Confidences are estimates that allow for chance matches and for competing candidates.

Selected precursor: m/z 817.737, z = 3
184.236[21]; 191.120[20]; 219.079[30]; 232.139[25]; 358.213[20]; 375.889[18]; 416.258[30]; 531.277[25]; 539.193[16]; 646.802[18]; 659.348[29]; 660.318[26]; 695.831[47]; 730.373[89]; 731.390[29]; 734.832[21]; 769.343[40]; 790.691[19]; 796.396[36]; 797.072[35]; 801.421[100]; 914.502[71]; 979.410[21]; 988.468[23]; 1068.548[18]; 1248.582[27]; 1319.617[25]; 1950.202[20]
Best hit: VKADRDESSPYAAM[Oxidation]LAAQDVAAR [highly likely]
Modifications: oxidation on M14 | Formula: C102H167N31O37S | Calculated monoisotopic mass: 2450.1860 Da | Bond coverage: 9 of 22 | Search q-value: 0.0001 | Protein: 40S ribosomal protein S14 (ASPBRDRAFT_38605, A0A1L9UWW5) | Protein positions: 16-38 | Taxon: Aspergillus brasiliensis | Neutral mass: 2450.189 Da | Order taken from the database: V1-S9, P10-Y11, Q18-D19, V20-R23
Fragment annotation: {"AM[Oxidation] internal": 219.08, "y4": 416.26, "y10^2+": 531.28, "y6": 659.35, "b12^2+": 660.32, "b13^2+": 695.83, "y7": 730.37, "b14^2+": 769.34, "b7-H2O": 796.40, "y8": 801.42, "y9": 914.50, "b9": 988.47, "b11": 1248.58, "b12": 1319.62}

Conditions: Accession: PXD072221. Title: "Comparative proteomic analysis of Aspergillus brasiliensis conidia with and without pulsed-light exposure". Sampled organism(s): Aspergillus brasiliensis CBS 101740. Experimental condition: strain: CBS 101740; material: conidia; treatment: pulsed light; dose: 1.24 J/cm2. Cleaved with trypsin. Instrument of acquisition: Q Exactive HF.